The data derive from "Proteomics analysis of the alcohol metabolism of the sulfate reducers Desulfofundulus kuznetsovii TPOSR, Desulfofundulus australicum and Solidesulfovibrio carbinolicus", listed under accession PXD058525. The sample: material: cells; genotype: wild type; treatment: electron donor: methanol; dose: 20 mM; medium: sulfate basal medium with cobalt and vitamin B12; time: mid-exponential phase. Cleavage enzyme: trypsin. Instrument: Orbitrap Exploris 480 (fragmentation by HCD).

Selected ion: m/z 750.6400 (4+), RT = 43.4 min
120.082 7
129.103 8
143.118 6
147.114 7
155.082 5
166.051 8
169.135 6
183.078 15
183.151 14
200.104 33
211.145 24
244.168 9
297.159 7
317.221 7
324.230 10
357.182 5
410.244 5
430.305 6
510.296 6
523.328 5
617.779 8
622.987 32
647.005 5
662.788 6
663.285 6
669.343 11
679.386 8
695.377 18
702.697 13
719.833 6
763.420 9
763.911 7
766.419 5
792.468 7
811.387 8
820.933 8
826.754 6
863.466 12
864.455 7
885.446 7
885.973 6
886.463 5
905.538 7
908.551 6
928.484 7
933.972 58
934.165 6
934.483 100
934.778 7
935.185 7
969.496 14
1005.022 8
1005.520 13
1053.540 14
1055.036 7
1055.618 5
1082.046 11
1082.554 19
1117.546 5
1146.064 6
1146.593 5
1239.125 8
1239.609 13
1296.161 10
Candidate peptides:
  AQPLLGEGAGPAAPEDFGHEFHDLILAVK 99%
Modifications: none
Theoretical neutral mass: 2998.5189 Da
Precursor error: +4.0 ppm
Matched intensity: 56%
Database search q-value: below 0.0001
Precursor neutral mass: 2998.531 Da
Stretches of unproven order: A1-Q2, G6-E7, F17-E20, H22-I25, A27-V28
Peaks accounted for: {"imm F": 120.082, "y1-H2O": 129.103, "y1": 147.114, "int(GP)": 155.082, "b2-NH3": 183.078, "int(PL-CO)": 183.151, "b2": 200.104, "int(PL)": 211.145, "b3": 297.159, "y3": 317.221, "int(PLL)": 324.230, "b4": 410.244, "y4": 430.305, "int(PLLGE)": 510.296, "b5": 523.328, "y16 3+": 622.987, "y19 3+": 702.697, "y13 2+": 763.420, "b8": 766.419, "y14 2+": 820.933, "y15 2+": 885.446, "y8": 908.551, "y16 2+": 933.972, "y27 3+": 934.165, "y17 2+": 969.496, "y18 2+": 1005.022, "y18 2+ isotope": 1005.520, "y19 2+": 1053.540, "y9": 1055.618, "y20 2+": 1082.046, "y20 2+ isotope": 1082.554, "y21 2+": 1117.546, "y22 2+": 1146.064, "y24 2+": 1239.125}